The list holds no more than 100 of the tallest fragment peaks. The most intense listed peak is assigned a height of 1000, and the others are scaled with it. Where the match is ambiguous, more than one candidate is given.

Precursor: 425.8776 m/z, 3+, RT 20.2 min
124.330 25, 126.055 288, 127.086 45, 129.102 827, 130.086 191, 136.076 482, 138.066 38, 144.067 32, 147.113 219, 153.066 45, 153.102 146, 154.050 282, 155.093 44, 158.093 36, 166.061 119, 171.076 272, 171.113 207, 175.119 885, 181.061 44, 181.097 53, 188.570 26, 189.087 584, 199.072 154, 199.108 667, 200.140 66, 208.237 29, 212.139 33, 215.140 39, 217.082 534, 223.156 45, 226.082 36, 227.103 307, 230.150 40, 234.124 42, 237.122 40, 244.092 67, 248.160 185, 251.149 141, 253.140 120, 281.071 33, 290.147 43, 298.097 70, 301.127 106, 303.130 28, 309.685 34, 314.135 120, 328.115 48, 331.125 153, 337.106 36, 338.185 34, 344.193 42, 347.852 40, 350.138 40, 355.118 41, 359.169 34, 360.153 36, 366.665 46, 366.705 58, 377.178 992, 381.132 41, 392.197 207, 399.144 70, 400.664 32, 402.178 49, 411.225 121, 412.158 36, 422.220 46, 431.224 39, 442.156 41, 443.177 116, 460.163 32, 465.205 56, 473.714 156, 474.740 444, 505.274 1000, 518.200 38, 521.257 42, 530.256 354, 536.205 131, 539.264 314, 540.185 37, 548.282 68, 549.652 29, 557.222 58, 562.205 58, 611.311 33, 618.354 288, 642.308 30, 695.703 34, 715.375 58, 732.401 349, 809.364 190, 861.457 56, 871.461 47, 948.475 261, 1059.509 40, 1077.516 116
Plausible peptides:
  TPESENIKSDR [almost certain, 99%]
PTMs: none; Chemical formula: C51H86N16O22; Share of listed intensity explained: 60%; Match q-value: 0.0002; Source protein: Arginine--tRNA ligase (argS, Q73P28); Position in protein: 191-201; Neutral mass: 1274.611 Da
Assignments:
- y1-NH3, 158.09
- a2, 171.11
- y1, 175.12
- b2-H2O, 181.10
- int. ES-CO, 189.09
- int. ES-H2O, 199.07
- b2, 199.11
- int. ES, 217.08
- int. EN-H2O, 226.08
- int. PE, 227.10
- int. EN, 244.09
- y4++, 253.14
- y2, 290.15
- y5++, 309.69
- int. PES, 314.14
- int. SEN, 331.13
- y3-H2O, 359.17
- y3-NH3, 360.15
- y6++, 366.71
- y3, 377.18
- y10+++, 392.20
- y7-H2O++, 422.22
- y7++, 431.22
- int. PESE, 443.18
- y8++, 474.74
- y4, 505.27
- y9-H2O++, 530.26
- y9++, 539.26
- int. PESEN, 557.22
- y5, 618.35
- y6-NH3, 715.38
- y6, 732.40
- y8, 948.48
- y9-H2O, 1059.51
- y9, 1077.52

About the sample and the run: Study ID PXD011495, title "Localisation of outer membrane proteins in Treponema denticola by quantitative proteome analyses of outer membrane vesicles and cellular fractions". Origin (species): Treponema denticola ATCC 35405. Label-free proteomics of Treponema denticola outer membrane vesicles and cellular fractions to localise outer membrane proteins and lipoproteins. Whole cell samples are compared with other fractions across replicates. Experimental condition: strain: ATCC 35405. Digestion enzyme: trypsin. Source instrument: Q Exactive.